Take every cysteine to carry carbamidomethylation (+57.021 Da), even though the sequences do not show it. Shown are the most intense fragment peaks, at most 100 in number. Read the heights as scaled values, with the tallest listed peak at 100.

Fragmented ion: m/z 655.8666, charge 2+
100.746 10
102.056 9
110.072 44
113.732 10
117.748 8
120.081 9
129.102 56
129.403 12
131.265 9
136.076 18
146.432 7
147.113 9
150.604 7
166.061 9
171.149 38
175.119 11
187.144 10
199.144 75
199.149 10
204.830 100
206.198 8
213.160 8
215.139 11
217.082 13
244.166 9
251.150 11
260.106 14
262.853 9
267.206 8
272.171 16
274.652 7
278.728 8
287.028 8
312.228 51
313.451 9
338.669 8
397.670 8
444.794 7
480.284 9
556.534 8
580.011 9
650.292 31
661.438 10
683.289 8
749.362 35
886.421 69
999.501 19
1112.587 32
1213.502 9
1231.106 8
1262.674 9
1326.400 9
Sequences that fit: {"VVIIHVNEMTR": "99%"}
Precursor error: +0.8 ppm
Measured neutral mass: 1309.719 Da
Peak assignments:
* 102.056 = Imm-E
* 110.072 = Imm-H
* 171.149 = a2
* 175.119 = y1
* 199.144 = b2
* 213.160 = int. VI
* 251.150 = int. IH
* 312.228 = b3
* 650.292 = y5
* 661.438 = b6
* 749.362 = y6
* 886.421 = y7
* 999.501 = y8
* 1112.587 = y9

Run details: Protease for the digest: trypsin. Recorded on Q Exactive.